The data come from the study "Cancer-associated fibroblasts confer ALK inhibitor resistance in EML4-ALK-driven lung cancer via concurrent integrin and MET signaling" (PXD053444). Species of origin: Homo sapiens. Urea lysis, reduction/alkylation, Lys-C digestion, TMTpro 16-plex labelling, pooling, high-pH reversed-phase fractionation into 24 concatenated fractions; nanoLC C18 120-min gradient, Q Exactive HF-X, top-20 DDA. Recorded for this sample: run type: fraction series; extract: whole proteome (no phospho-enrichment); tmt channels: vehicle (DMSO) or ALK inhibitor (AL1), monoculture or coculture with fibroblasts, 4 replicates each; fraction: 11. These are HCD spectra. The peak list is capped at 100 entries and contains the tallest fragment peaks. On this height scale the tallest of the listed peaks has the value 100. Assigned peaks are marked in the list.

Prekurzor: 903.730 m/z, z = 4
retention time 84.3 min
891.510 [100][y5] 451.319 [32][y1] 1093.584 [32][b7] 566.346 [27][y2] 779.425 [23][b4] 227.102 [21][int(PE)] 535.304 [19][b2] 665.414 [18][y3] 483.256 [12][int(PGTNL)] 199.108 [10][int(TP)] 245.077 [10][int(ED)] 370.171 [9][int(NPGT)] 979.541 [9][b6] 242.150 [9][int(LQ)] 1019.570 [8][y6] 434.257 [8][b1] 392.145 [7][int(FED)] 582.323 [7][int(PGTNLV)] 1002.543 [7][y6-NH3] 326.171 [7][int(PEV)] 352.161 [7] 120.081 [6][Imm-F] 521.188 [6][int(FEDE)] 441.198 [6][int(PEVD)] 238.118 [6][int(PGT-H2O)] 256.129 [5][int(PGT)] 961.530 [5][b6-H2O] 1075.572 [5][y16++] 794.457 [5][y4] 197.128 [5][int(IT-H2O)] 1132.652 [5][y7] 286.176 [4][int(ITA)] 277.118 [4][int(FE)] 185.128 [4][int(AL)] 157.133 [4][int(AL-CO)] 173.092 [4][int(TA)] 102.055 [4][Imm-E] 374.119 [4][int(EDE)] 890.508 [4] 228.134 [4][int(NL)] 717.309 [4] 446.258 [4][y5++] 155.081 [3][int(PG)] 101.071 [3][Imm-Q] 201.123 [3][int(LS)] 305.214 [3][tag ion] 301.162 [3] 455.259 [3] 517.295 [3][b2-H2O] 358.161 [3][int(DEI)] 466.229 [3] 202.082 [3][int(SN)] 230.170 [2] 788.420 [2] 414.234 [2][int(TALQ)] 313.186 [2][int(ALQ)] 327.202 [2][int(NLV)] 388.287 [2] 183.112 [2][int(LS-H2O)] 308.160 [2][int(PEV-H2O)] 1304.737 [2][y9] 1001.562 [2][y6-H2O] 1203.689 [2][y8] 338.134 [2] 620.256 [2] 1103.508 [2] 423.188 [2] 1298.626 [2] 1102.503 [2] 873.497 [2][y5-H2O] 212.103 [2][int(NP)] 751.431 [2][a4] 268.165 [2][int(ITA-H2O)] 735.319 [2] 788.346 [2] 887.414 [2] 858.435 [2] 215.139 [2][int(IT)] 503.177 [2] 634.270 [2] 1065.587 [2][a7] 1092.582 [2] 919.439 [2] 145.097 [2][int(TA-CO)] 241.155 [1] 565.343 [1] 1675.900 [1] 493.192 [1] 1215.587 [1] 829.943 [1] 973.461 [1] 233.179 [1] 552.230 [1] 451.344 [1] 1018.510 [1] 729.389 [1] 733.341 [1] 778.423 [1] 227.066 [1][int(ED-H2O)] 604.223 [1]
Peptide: (+304.21)-ETPFLSNPGTNLVFEDEITALQPEVDK(+304.21)
ID confidence: near certain
Modifications: a TMTpro tag on the N-terminus and a TMTpro tag on K27 | Elemental formula: C150[13C]14H257N33[15N]4O53 | Calculated monoisotopic mass: 3610.8904 Da | Matched intensity: 87% | Bond coverage: 15 of 26 | Species: Homo sapiens